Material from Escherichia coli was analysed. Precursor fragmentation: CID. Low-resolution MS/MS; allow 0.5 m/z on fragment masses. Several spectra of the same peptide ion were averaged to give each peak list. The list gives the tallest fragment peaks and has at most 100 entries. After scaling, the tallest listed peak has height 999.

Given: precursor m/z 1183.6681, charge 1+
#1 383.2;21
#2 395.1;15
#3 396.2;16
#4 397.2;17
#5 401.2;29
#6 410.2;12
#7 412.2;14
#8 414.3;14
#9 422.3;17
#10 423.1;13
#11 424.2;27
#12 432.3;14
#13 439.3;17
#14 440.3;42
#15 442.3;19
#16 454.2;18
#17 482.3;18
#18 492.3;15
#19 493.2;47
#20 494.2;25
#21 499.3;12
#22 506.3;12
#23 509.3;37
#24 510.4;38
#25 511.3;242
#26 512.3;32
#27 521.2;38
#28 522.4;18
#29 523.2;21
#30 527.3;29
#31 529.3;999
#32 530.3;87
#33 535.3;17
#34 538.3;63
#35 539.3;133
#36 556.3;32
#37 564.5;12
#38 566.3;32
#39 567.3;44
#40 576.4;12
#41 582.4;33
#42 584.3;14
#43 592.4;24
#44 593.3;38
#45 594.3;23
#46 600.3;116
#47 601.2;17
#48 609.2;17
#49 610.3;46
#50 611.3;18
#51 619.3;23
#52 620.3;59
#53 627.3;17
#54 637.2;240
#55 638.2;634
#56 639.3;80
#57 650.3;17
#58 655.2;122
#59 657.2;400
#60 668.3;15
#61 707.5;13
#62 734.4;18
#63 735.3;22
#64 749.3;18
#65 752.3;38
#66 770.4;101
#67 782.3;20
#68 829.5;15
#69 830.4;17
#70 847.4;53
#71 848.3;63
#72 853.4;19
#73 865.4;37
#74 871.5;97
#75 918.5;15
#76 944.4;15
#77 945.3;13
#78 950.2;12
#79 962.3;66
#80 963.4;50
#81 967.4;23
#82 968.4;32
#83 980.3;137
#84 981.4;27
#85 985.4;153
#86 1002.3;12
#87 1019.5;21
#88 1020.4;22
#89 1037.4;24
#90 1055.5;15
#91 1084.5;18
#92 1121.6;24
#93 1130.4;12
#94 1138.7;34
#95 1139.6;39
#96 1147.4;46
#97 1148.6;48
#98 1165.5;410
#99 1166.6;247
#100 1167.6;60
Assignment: VVNTLGAPIDGK
Match confidence: confident
Formula: C52H90N14O17
Backbone bonds with an ion: 7 of 11
Source protein: ATP synthase subunit alpha (atpA, P0ABB0)
Residues: 107-118
Explained peaks: 529.3 [y5]; 638.2 [b7-17]; 1165.5 [precursor-18]; 657.2 [y7]; 511.3 [y5-18]; 637.2 [b7-18]; 985.4 [y10]; 980.3 [b10]; 655.2 [b7]; 600.3 [y6]; 770.4 [y8]; 871.5 [y9]; 530.3 [y5 isotope]; 512.3 [y5-18 isotope]; 981.4 [b10 isotope]; 601.2 [y6 isotope]